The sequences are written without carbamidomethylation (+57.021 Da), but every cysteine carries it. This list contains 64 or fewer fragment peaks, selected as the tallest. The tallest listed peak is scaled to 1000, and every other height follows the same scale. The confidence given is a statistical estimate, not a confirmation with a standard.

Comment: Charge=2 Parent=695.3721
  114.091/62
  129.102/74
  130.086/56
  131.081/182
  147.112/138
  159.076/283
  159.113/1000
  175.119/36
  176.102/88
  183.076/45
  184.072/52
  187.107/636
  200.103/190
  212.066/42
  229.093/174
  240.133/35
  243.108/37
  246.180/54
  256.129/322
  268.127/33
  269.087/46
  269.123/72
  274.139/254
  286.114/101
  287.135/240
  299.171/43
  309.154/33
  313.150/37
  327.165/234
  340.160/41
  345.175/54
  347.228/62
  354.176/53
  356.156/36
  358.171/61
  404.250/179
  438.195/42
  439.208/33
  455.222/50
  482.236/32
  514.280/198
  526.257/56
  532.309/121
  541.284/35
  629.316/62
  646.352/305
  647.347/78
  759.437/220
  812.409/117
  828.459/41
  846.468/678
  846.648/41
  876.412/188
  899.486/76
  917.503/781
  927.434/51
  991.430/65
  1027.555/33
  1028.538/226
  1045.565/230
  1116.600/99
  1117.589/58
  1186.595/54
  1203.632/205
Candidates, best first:
#1 SVSAQASLNQGTVK (confidence 99%)
Modifications: none
Calculated mass: 1388.7260 Da
Precursor error: +2.7 ppm
Intensity explained: 81%
Bond coverage: 12 of 13
Annotated peaks:
129.102 y1-H2O+
130.086 y1-NH3+
131.081 SA-CO internal
147.112 y1+
159.076 SA internal
159.113 a2+
187.107 b2+
200.103 AQ internal
243.108 NQ internal
246.180 y2+
256.129 b3-H2O+
269.123 SAQ-H2O internal
274.139 b3+
287.135 SAQ internal
327.165 b4-H2O+
345.175 b4+
347.228 y3+
358.171 SAQA internal
404.250 y4+
455.222 b5-H2O+
514.280 y10-H2O++
526.257 b6-H2O+
532.309 y5+
646.352 y6+
759.437 y7+
828.459 y8-H2O+
846.468 y8+
899.486 y9-H2O+
917.503 y9+
1027.555 y10-H2O+
1028.538 y10-NH3+
1045.565 y10+
1116.600 y11+
1186.595 y12-NH3+
1203.632 y12+

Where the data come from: Digested with trypsin. MS/MS on Q Exactive, fragmentation by HCD.